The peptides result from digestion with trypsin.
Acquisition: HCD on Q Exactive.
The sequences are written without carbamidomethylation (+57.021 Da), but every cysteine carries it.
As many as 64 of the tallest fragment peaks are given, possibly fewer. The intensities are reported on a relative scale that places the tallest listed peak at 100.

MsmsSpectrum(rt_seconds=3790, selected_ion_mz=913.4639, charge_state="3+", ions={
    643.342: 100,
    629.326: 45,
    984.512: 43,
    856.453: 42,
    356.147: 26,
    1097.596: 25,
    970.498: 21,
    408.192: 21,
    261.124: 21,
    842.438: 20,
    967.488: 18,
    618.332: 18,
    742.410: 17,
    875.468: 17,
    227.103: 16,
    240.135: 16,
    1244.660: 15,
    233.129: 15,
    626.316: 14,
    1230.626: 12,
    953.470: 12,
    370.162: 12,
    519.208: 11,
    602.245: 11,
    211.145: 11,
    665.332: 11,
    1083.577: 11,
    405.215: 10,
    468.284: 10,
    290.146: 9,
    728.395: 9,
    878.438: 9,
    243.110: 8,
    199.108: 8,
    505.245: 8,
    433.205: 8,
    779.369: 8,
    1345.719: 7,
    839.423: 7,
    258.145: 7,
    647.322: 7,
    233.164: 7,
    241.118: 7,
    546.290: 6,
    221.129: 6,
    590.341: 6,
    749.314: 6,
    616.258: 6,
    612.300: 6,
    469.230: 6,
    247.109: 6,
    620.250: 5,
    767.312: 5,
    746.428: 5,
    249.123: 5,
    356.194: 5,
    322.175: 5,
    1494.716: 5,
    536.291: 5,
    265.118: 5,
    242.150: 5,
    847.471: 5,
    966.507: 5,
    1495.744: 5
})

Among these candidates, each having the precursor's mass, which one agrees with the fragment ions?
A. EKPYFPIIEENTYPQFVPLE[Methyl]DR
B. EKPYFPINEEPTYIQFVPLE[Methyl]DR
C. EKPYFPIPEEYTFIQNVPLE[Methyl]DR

Option: C; peptide: EKPYFPIPEEYTFIQNVPLE[Methyl]DR. b and y ions matched in the spectrum: 9 for A, 9 for B and 15 for C.

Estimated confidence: fairly high, 85%
Labelled peaks:
199.108 PE-CO internal
211.145 PI internal
221.129 TF-CO internal
227.103 PE internal
233.129 PY-CO internal
240.135 b2-H2O
241.118 b2-NH3
242.150 IQ internal
243.110 QN internal
247.109 YT-H2O internal
249.123 TF internal
258.145 b2
261.124 PY internal
265.118 YT internal
290.146 y2
322.175 y5++
356.147 PEE internal
356.194 IQN internal
408.192 PYF internal
433.205 y3
469.230 IPEE internal
505.245 PYFP internal
519.208 PEEY internal
536.291 KPYF internal
546.290 y4
618.332 PYFPI internal
626.316 y5-NH3
643.342 y5
647.322 b5-H2O
665.332 b5
742.410 y6
839.423 y7-NH3
847.471 a7
856.453 y7
875.468 b7
966.507 y8-H2O
967.488 y8-NH3
984.512 y8
1097.596 y9
1244.660 y10
1345.719 y11
1494.716 b12